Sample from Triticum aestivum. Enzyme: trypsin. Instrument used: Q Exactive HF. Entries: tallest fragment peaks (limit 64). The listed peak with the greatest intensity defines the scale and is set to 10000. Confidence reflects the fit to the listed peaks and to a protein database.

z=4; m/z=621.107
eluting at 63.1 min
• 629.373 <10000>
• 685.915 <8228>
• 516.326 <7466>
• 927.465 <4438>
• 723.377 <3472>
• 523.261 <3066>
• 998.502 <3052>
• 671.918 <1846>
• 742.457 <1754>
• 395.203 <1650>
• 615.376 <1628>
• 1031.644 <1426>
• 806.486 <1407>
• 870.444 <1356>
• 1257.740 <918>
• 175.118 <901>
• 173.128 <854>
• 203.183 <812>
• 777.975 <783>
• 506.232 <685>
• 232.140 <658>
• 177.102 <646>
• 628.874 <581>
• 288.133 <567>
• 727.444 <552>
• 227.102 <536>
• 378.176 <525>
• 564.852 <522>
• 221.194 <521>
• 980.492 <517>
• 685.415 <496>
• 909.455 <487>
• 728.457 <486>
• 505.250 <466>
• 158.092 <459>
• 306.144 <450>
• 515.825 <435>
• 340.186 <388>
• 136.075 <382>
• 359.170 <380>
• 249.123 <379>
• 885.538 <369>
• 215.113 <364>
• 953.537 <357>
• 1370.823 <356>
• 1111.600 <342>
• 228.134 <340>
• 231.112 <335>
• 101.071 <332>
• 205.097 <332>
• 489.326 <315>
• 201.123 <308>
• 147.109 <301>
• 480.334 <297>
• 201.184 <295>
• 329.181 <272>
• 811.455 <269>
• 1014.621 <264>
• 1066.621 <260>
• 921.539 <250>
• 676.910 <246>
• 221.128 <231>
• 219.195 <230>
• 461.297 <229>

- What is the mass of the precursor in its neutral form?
  It comes to 2480.399 Da, via (m/z − 1.00728) × 4.

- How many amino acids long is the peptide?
  A total of 19 residues.

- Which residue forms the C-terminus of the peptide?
  R, that is, arginine.

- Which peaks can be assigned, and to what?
  101.07  Imm-Q
136.08  Imm-Y
158.09  y1-NH3
173.13  int TV-CO
175.12  y1
177.10  int GF-CO
201.12  int TV
205.10  int GF
215.11  y2-NH3
221.13  int FT-CO
227.10  int PE
228.13  int VQ
231.11  int FT-H2O
232.14  y2
249.12  int FT
288.13  int GFT-H2O
306.14  int GFT
329.18  int TVQ
340.19  int PEL
378.18  y3-NH3
395.20  y3
505.25  y4-H2O
506.23  y4-NH3
516.33  b6^2
523.26  y4
564.85  b7^2
629.37  b8^2
676.91  b9-H2O^2
685.92  b9^2
723.38  y6
742.46  b10^2
777.98  b11^2
806.49  b12^2
870.44  y7
909.46  y8-H2O
921.54  b14-H2O^2
927.47  y8
980.49  y9-H2O
998.50  y9
1014.62  b6-NH3
1031.64  b6
1257.74  b8
1370.82  b9

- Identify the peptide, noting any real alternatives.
  IK[+304.2054]TRLDPELIAGFTVQYGR - very high

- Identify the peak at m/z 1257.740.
  m/z 1257.740 is due to b8, that is, the first 8 residues (IKTRLDPE), charge 1+.